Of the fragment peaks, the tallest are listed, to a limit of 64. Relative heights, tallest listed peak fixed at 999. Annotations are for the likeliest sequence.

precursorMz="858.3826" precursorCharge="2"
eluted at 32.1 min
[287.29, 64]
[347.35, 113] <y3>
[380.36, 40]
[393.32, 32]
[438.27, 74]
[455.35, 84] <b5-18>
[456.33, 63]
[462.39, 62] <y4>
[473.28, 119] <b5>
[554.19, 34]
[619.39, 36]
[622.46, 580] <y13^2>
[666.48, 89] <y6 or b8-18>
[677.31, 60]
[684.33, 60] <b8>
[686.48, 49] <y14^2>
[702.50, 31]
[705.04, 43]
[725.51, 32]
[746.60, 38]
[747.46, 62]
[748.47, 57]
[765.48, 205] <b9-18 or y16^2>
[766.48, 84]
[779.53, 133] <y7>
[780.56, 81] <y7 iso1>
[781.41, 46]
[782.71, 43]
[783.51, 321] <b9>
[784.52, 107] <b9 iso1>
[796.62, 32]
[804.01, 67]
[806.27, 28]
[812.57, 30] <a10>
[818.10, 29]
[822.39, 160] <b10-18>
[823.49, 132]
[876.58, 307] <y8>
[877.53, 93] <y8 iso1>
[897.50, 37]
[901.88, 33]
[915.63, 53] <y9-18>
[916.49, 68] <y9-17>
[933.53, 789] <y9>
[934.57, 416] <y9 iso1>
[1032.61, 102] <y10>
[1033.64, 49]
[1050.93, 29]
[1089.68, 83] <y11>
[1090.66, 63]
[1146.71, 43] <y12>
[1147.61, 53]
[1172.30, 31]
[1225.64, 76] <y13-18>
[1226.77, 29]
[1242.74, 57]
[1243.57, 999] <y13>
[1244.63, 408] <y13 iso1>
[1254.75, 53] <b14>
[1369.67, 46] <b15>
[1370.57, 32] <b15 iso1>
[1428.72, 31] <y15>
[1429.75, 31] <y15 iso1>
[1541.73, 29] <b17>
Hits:
#1 GETGQPGGVGPP[Oxidation]GFDGDR - 85%
Precursor neutral mass: 1714.751 Da
Stretches of unproven order: G1-T3, P12-F14, G16-D17

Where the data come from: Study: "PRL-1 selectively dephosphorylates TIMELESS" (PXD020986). Sample from Drosophila melanogaster. Protease: trypsin. Instrument and fragmentation method: LTQ Orbitrap Elite, CID. Fragment masses are of low resolution, good to about 0.5 m/z.